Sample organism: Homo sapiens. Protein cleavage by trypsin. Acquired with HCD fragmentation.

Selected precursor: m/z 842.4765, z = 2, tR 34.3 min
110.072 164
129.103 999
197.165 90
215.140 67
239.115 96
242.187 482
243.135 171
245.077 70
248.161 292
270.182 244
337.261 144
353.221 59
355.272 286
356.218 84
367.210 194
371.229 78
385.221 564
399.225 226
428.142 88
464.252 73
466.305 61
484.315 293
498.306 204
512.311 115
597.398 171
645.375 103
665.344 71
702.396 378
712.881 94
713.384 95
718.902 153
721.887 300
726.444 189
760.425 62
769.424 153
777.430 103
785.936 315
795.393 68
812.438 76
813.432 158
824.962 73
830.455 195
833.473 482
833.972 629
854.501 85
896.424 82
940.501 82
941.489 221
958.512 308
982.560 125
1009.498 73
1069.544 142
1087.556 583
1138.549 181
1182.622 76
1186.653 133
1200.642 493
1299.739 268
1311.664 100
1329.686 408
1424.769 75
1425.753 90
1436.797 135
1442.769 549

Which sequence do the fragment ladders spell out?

Precursor: m/z 842.4765; charge: 2+; neutral mass: 1682.938 Da.

Reading the y ions from the C-terminus, with water plus a proton (19.018) as the start:
y2 248.161: +229.143 = a gap, perhaps K + T
y3 385.221: +137.060 = H
y4 498.306: +113.085 = L/I
y5 645.375: +147.069 = F
y6 702.396: +57.021 = G
y7 830.455: +128.059 = Q
y8 958.512: +128.057 = Q
y9 1087.556: +129.044 = E
y10 1200.642: +113.086 = L/I
y11 1329.686: +129.044 = E
y12 1442.769: +113.083 = L/I
Step from the final y ion to the whole peptide (MH+): 241.18 = a gap, perhaps K + L/I

b ladder from the N-terminus, baseline proton = 1.007:
b2 242.187: +241.180 = a gap, perhaps K + L/I
b3 355.272: +113.085 = L/I
b4 484.315: +129.043 = E
b5 597.398: +113.083 = L/I
b6 726.444: +129.046 = E
b7 854.501: +128.057 = Q
b8 982.560: +128.059 = Q
b10 1186.653: +204.093 = a gap, perhaps F + G
b11 1299.739: +113.086 = L/I
b12 1436.797: +137.058 = H
From the last b ion to the whole peptide (MH+, less water): 229.14 = a gap, perhaps K + T

Partial sequence: <241.180>LELEQQGFLH<229.143>. L = Leu or Ile.

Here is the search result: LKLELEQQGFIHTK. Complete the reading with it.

241.180 Da is LK, whose residues add up to 241.179.
229.143 Da is TK, whose residues add up to 229.143.
Whole peptide: calculated 1682.936 Da, measured 1682.938.

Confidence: very high
What each peak is: 110.072 is imm(H), 129.103 is y1-H2O, 215.140 is int(LE-CO), 239.115 is int(HT), 242.187 is b2, 243.135 is int(LE), 248.161 is y2, 337.261 is b3-H2O, 353.221 is int(KLE-H2O), 355.272 is b3, 356.218 is int(LEL), 367.210 is y3-H2O, 371.229 is int(KLE), 385.221 is y3, 466.305 is b4-H2O, 484.315 is b4, 498.306 is y4, 597.398 is b5, 645.375 is y5, 665.344 is y11 2+, 702.396 is y6, 712.881 is y12-H2O 2+, 713.384 is y12-H2O 2+ isotope, 718.902 is b12 2+, 721.887 is y12 2+, 726.444 is b6, 760.425 is b13-H2O 2+, 769.424 is b13 2+, 785.936 is y13 2+, 812.438 is y7-H2O, 813.432 is y7-NH3, 830.455 is y7, 833.473 is precursor-H2O 2+, 833.972 is precursor-NH3 2+, 854.501 is b7, 940.501 is y8-H2O, 941.489 is y8-NH3, 958.512 is y8, 982.560 is b8, 1069.544 is y9-H2O, 1087.556 is y9, 1182.622 is y10-H2O, 1186.653 is b10, 1200.642 is y10, 1299.739 is b11, 1311.664 is y11-H2O, 1329.686 is y11, 1424.769 is y12-H2O, 1425.753 is y12-NH3, 1436.797 is b12, 1442.769 is y12